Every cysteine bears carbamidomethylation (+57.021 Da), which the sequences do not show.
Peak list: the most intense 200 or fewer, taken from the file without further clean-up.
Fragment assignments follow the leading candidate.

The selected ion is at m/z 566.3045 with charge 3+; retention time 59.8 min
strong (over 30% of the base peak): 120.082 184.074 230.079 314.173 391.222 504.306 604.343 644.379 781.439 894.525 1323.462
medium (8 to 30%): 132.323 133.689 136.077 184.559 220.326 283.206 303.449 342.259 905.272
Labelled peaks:
imm F: 120.082
b_2+: 230.079
y_5-NH3++: 314.173
y_6++: 391.222
y_8++: 504.306
y_10++: 604.343
y_5+: 644.379
y_6+: 781.439
y_7+: 894.525
Peptide candidates:
1) NDFIEAIIHEQIVR, probability 90%
Bonds covered: 6 of 13; Measured neutral mass: 1695.892 Da; Order taken from the database: N1-D2, F3-I4, E5-A6, E10-R14

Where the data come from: The sample was prepared from Trichoplusia ni. Sample conditions: strain: High Five cells; material: purified recombinant human UBR4/KCMF1/CALM1 complex with copurified insect proteins; extract: HisTrap affinity and size-exclusion purification. The sample was digested using trypsin. Fragmentation by HCD; spectra measured on Orbitrap Exploris 480.